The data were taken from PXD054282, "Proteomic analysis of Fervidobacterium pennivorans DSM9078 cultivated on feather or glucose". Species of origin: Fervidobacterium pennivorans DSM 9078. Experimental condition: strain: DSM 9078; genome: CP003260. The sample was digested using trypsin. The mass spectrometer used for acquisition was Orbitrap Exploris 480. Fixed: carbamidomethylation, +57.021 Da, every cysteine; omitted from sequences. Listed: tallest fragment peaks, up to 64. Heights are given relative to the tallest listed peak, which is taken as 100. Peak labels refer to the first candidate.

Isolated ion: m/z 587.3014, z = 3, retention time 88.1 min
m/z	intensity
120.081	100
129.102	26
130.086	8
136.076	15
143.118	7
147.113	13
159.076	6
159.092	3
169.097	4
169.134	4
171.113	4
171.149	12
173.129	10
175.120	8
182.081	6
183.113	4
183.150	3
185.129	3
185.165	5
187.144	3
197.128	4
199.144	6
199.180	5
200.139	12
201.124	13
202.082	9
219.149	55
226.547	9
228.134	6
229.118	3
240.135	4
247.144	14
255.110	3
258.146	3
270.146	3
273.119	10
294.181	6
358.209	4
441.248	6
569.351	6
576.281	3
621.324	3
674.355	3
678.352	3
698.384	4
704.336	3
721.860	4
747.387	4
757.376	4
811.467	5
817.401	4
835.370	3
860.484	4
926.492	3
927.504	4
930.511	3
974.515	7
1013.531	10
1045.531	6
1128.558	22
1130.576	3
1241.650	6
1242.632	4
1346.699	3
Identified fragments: {"120.081": "imm(F)", "129.102": "y1-H2O", "130.086": "y1-NH3", "143.118": "int(VA-CO)", "147.113": "y1", "159.076": "int(AS)", "171.113": "int(VA)", "200.139": "int(NI-CO)", "201.124": "int(ID-CO)", "202.082": "int(SN)", "219.149": "a2", "228.134": "int(NI)", "229.118": "int(ID)", "240.135": "int(EK-H2O)", "247.144": "b2", "255.110": "int(ASN-H2O)", "258.146": "int(EK)", "273.119": "int(ASN)", "294.181": "y2", "441.248": "y3", "569.351": "y4", "621.324": "y10 2+", "678.352": "y11 2+", "698.384": "y5", "721.860": "y12 2+", "757.376": "y13 2+", "811.467": "y6", "926.492": "y7", "927.504": "y7 M+1", "1013.531": "y8", "1128.558": "y9", "1241.650": "y10"}
Sequence: FVASNIDSDLEKFFK (confidence 0.99)
Elemental formula: C82H122N18O25
Calculated monoisotopic mass: 1758.8829 Da
Mass error: -0.3 ppm
Explained intensity: 70%
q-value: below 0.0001
Protein match: ABC-type branched-chain amino acid transport system, periplasmic component (Ferpe_0895, H9UBW4)
Precursor neutral mass: 1758.882 Da
Termini: one end was not made by the enzyme
Residues whose order the peaks leave open: F1-V2